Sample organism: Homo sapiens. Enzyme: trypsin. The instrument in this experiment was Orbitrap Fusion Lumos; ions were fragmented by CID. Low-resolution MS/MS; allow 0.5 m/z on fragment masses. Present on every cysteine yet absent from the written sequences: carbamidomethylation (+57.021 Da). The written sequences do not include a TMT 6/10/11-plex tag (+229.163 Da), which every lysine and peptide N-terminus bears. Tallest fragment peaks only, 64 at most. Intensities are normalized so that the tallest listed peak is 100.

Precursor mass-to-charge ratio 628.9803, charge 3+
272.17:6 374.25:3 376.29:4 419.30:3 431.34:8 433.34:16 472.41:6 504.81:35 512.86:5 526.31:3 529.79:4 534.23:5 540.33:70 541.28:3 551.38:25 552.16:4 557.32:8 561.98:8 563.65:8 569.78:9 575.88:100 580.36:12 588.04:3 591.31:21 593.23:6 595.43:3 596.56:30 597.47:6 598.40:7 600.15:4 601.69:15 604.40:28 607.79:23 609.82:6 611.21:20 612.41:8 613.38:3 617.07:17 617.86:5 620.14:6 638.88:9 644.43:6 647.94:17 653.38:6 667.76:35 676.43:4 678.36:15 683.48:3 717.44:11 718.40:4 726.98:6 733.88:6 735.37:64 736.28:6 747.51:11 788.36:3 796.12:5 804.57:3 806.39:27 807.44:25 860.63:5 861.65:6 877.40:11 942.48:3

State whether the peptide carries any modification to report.
Yes, oxidation on M8 and oxidation on M15.

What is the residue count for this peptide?
Length: 17 residues.

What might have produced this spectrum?
HALPVGGM(+15.99)AAGSGDM(+15.99)PR
Estimated confidence: firm, 99%

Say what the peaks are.
272.17 → y(2)+
419.30 → y(3)+
431.34 → b(7)++
504.81 → b(8)++
512.86 → y(10)++
534.23 → y(4)+
540.33 → b(9)++
551.38 → b(3)+
569.78 → y(12)++
575.88 → b(10)++
591.31 → y(5)+
604.40 → b(11)++
638.88 → b(12)-H2O++
647.94 → b(12)++
667.76 → y(14)++
676.43 → b(13)++
678.36 → y(6)+
733.88 → b(14)++
735.37 → y(7)+
736.28 → y(7)+ iso1
747.51 → b(5)+
804.57 → b(6)+
806.39 → y(8)+
861.65 → b(7)+
877.40 → y(9)+